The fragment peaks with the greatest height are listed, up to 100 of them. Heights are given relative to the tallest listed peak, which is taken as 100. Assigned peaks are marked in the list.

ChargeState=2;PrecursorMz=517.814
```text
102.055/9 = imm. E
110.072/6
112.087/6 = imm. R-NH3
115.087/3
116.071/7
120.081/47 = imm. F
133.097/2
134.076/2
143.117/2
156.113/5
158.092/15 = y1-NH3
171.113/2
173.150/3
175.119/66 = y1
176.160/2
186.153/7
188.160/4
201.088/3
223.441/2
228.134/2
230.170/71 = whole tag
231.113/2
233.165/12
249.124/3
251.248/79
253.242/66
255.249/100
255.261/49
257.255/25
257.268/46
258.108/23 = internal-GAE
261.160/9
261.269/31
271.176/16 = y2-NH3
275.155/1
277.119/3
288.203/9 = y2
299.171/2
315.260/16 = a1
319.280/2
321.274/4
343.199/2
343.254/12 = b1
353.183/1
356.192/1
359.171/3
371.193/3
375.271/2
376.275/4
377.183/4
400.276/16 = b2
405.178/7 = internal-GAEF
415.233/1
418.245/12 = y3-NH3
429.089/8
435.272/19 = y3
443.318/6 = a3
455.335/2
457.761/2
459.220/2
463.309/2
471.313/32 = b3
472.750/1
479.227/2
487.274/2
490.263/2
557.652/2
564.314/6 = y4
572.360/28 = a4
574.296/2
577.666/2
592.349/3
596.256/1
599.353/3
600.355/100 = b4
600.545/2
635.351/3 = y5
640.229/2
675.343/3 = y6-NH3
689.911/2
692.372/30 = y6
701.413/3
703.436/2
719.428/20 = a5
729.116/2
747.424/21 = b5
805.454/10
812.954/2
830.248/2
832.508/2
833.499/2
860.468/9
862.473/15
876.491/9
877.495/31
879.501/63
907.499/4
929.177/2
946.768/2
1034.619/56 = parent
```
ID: (+229.16)-IGAEFLR
Estimated probability: 99%
Also possible: none
Modifications: a TMT 6/10/11-plex tag on the N-terminus; Chemical formula: C45[13C]4H80N11[15N]O12; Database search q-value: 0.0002; Measured neutral mass: 1033.613 Da; Residues whose order the peaks leave open: none

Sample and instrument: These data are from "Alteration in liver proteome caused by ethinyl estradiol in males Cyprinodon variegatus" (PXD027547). Source species: Cyprinodon variegatus. The study asks how the synthetic estrogen ethinyl estradiol changes the liver proteome of adult male sheepshead minnow. Fish were exposed to 100 ng/L ethinyl estradiol or a DMSO solvent control for 7 days. Five pools per treatment, each of three fish, were labelled in one TMT10-plex set and split into 8 fractions. Recorded for this sample: run type: fraction series; material: liver; sex: male; TMT mix: 5 ethinyl estradiol 100 ng/L pools and 5 solvent control (DMSO) pools; time: 7 days exposure. The digest was prepared with trypsin. Note that the instrument was LTQ Orbitrap Elite.